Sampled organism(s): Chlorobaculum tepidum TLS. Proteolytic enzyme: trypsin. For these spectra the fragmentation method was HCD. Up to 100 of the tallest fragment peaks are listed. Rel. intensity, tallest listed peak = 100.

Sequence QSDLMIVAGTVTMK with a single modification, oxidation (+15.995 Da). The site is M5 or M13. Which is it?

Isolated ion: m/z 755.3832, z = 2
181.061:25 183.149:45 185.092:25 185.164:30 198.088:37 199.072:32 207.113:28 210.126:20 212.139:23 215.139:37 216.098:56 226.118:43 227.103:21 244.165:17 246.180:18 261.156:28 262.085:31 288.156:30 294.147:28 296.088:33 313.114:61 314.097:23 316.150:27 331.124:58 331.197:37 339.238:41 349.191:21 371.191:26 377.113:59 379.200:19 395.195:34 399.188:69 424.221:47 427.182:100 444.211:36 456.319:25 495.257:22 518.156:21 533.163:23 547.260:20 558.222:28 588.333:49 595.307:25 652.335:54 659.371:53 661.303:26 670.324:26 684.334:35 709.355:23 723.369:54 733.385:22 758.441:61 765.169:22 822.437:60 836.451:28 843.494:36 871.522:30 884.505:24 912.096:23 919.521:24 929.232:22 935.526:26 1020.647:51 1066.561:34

So it is M13: QSDLMIVAGTVTM(+15.99)K. Modification at M13 explains y6 at 652.335, y7 at 723.369 and y8 at 822.437; modification at M5 does not.

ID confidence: 0.99
Ions assigned: y2 at 294.147 | y3 at 395.195 | y5 at 595.307 | y6 at 652.335 | y7 at 723.369 | y8 at 822.437 | y9 at 935.526 | y10 at 1066.561 | b2 at 216.098 | b3 at 331.124 | b4 at 444.211 | y3-CH4SO at 331.197 | y6-CH4SO at 588.333 | y7-CH4SO at 659.371 | y8-CH4SO at 758.441 | y9-CH4SO at 871.522 | b2-H2O at 198.088 | b2-NH3 at 199.072 | b3-H2O at 313.114 | b3-NH3 at 314.097 | b4-NH3 at 427.182 | b5-NH3 at 558.222 | b6-H2O at 670.324 | SDL internal at 316.150